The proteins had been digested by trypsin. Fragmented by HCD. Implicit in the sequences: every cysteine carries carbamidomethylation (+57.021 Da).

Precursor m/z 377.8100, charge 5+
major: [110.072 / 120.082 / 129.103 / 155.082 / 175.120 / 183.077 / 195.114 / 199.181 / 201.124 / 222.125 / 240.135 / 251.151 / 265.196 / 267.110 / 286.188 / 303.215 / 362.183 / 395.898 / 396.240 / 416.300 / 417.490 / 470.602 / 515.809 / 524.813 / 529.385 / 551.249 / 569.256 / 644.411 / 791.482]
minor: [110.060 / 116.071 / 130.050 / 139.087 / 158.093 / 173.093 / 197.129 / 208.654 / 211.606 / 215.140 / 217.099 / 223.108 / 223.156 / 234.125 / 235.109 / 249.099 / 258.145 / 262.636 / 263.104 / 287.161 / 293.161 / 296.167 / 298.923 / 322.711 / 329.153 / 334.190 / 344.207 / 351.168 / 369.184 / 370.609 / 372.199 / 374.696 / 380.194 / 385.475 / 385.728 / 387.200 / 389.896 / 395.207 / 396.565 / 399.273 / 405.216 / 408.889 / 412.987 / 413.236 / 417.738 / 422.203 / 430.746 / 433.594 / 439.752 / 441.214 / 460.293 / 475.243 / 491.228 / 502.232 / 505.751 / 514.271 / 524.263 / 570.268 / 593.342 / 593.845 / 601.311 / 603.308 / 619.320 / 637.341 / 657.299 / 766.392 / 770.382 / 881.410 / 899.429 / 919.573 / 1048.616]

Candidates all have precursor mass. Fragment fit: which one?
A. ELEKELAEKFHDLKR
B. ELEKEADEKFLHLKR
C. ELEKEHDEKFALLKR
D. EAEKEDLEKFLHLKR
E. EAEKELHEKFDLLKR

E, which is EAEKELHEKFDLLKR. Tally of matched b and y ions: 4 for A, 6 for B, 7 for C, 5 for D and 17 for E.

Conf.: 0.99
Labelled peaks: 303.215 (y2), 416.300 (y3), 175.120 (y1), 240.135 (int(EK-18)), 265.196 (y4(2+)), 529.385 (y4), 110.072 (Imm-H), 120.082 (Imm-F), 183.077 (b2-18), 791.482 (y6), 644.411 (y5), 395.898 (y9(3+)), 251.151 (int(LH)), 396.240 (y6(2+)), 286.188 (y2-17), 515.809 (y8-18(2+)), 267.110 (int(HE)), 362.183 (int(ELH-18)), 569.256 (b5-18), 524.813 (y8(2+)), 322.711 (y5(2+)), 460.293 (y7(2+)), 433.594 (y10(3+)), 380.194 (int(ELH)), 208.654 (y3(2+)), 593.845 (y9(2+) iso1), 593.342 (y9(2+)), 919.573 (y7), 173.093 (a2), 263.104 (int(FD)), 158.093 (y1-17), 249.099 (int(HE-18)), 223.156 (int(LH-28)), 399.273 (y3-17), 1048.616 (y8), 258.145 (int(EK)), 395.207 (int(HEK)), 235.109 (int(FD-28)), 405.216 (int(EKF))